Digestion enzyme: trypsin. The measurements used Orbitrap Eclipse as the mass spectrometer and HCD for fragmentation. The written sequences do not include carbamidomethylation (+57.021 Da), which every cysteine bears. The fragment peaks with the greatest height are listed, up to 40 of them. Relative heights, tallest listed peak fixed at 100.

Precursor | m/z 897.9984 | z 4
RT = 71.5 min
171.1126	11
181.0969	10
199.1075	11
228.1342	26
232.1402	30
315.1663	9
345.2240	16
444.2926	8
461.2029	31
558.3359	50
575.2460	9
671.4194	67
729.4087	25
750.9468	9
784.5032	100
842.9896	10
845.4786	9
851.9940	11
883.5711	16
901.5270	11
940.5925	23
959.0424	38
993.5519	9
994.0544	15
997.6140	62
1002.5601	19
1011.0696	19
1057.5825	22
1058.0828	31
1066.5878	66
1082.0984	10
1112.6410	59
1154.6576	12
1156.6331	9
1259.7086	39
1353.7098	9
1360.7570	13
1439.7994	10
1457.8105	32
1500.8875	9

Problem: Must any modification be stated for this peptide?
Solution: No modification to report.

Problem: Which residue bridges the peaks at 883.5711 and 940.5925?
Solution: Gap: 57.0214 | Match: glycine (G) | Residue mass: 57.0215

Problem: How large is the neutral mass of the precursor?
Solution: The value is 3587.964 Da, the product of (m/z − 1.00728) and 4.

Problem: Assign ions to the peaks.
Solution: 232.1402: y(2), 345.2240: y(3), 444.2926: y(4), 558.3359: y(5), 671.4194: y(6), 784.5032: y(7), 883.5711: y(8), 940.5925: y(9), 997.6140: y(10), 1112.6410: y(11), 1259.7086: y(12), 1360.7570: y(13), 1457.8105: y(14), 729.4087: y(14)^2+, 228.1342: b(2), 315.1663: b(3), 1500.8875: b(13), 750.9468: b(13)^2+, 851.9940: b(15)^2+, 901.5270: b(16)^2+, 959.0424: b(17)^2+, 1002.5601: b(18)^2+, 1066.5878: b(19)^2+, 1353.7098: b(25)^2+, 1439.7994: y(14)-18, 842.9896: b(15)-18^2+, 993.5519: b(18)-18^2+, 994.0544: b(18)-17^2+, 1057.5825: b(19)-18^2+, 1058.0828: b(19)-17^2+, 1156.6331: b(21)-18^2+, 171.1126: LG internal, 181.0969: PT-18 internal, 199.1075: PT internal, 461.2029: PTFD internal, 575.2460: PTFDGG internal

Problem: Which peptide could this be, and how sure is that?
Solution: VQSLSFQKITRVITTVDSQPTFDGGVLINVLGR (confidence 0.99)

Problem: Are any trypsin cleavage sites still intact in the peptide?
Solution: It contains 2, located after K8 and R11.